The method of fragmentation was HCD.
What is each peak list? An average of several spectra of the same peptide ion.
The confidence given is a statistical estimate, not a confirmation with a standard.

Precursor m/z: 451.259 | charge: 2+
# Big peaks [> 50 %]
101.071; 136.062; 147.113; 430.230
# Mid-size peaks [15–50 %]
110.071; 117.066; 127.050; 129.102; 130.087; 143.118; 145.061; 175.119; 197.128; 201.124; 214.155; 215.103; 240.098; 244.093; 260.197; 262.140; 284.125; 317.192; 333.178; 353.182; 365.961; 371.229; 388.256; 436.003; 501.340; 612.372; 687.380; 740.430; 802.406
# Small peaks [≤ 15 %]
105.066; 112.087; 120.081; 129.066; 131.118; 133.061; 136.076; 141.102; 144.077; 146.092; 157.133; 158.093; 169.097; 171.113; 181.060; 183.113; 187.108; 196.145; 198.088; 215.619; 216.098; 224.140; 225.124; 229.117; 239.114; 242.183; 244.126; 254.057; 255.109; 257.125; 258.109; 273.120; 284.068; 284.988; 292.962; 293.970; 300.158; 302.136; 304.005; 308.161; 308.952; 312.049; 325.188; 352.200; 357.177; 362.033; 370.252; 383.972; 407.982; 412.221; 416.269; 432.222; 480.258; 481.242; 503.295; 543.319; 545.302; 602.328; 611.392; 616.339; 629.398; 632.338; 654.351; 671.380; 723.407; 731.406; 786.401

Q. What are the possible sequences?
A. GSQQLQLK (0.99)

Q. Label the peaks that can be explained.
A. {"Q immonium": 101.071, "a2+": 117.066, "b2-H2O+": 127.050, "y1-H2O+": 129.102, "y1-NH3+": 130.087, "b2+": 145.061, "y1+": 147.113, "y2-H2O+": 242.183, "b3-H2O+": 255.109, "y2+": 260.197, "b3+": 273.120, "y3-NH3+": 371.229, "y3+": 388.256, "y4+": 501.340, "y5-NH3+": 612.372, "y5+": 629.398, "y6-NH3+": 740.430}

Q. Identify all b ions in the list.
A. b2 and b3.

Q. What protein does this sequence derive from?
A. Mannose-6-phosphate isomerase (manA, P00946), residues 355 to 362.